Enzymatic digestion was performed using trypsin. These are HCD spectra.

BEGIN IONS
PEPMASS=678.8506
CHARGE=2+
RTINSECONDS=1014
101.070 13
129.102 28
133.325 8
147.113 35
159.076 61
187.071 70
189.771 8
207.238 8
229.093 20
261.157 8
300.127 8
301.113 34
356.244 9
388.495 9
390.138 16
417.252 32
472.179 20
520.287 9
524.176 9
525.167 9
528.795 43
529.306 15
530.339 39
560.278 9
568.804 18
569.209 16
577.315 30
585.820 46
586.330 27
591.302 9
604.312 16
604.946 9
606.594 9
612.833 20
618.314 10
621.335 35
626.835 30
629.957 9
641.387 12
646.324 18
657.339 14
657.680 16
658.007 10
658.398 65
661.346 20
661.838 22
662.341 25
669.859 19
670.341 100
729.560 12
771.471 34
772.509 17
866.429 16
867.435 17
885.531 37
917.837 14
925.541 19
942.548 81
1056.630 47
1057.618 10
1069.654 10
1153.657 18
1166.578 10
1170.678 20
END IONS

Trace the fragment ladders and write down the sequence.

Converting the precursor at m/z 678.8506 (2+) to neutral mass gives 1355.687 Da.

We read the y series from the C-terminus, starting from water plus a proton (19.018):
y1 147.113: +128.095 = K
y2 261.157: +114.044 = N
y3 417.252: +156.095 = R
y4 530.339: +113.087 = L/I
y5 658.398: +128.059 = Q
y6 771.471: +113.073 = L/I
y7 885.531: +114.060 = N
y8 942.548: +57.017 = G
From the final y ion to the full peptide (MH+): 414.15 = a stretch of undetermined residues

The b-ion series, read from the N-terminus, with a start of 1.007 (one proton):
b 187.071: +186.064 = a gap that fits W, or A + D, or E + G (order open)
b 301.113: +114.042 = N
b 472.179: +171.066 = a gap that fits G + N (order open)

b 301.113 plus y 942.548 differs from the neutral mass plus two protons by 114.04 = N

So far the sequence reads [186.064 Da]NNGNLQLRNK, with masses in place of the unread parts. L = Leu or Ile.

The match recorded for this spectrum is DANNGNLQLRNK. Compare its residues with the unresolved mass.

186.064: DA, 186.064 by calculation
The whole peptide comes to 1355.691 Da, against 1355.687 measured.

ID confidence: high, 99%
Peak labels: 101.070 -> Q immonium, 129.102 -> y1-H2O, 147.113 -> y1, 159.076 -> a2, 187.071 -> b2, 229.093 -> int(NN), 261.157 -> y2, 301.113 -> b3, 417.252 -> y3, 472.179 -> b5, 520.287 -> y9-NH3^2, 528.795 -> y9^2, 530.339 -> y4, 577.315 -> y10-NH3^2, 585.820 -> y10^2, 612.833 -> y11-NH3^2, 621.335 -> y11^2, 658.398 -> y5, 669.859 -> precursor-H2O^2, 670.341 -> precursor-NH3^2, 771.471 -> y6, 885.531 -> y7, 942.548 -> y8